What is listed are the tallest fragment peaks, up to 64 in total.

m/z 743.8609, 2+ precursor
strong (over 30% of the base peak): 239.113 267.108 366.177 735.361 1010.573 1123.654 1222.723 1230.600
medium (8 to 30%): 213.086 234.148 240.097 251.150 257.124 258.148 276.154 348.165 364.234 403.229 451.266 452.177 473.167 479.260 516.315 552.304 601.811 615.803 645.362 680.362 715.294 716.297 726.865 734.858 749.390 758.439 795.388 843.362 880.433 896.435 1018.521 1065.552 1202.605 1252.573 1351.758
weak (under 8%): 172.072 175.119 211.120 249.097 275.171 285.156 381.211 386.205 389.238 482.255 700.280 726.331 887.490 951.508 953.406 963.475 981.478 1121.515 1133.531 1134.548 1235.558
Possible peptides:
1. QQPDMELEIQQK	99%
Mods: none
Chemical formula: C62H103N17O23S
Explained intensity: 35%
Bonds covered: 8 of 11
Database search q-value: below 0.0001
Protein: Isoleucine--tRNA ligase, mitochondrial (Iars2, A0A8C2MXZ6)
Residues: 79-90
Observed mass: 1485.707 Da
Ion assignments: 239.113 b(2)-H2O, 240.097 b(2)-NH3, 257.124 b(2), 258.148 y(2)-NH3, 275.171 y(2), 386.205 y(3)-NH3, 403.229 y(3), 452.177 b(4)-NH3, 473.167 internal-PDME, 516.315 y(4), 615.803 y(10) 2+, 645.362 y(5), 715.294 internal-PDMELE, 734.858 parent-H2O 2+, 735.361 parent-H2O 2+ iso1, 758.439 y(6), 887.490 y(7), 953.406 b(8)-H2O, 1018.521 y(8), 1230.600 y(10)

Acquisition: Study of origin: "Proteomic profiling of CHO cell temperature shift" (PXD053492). The biological source of the sample is Cricetulus griseus. Conditions of this sample: strain: CHO-K1 (monoclonal antibody producing); material: cells; medium: SFM-II; treatment: 37 °C (no shift). The peptides result from digestion with trypsin. The mass spectrometer used was Orbitrap Eclipse, with HCD as the fragmentation method.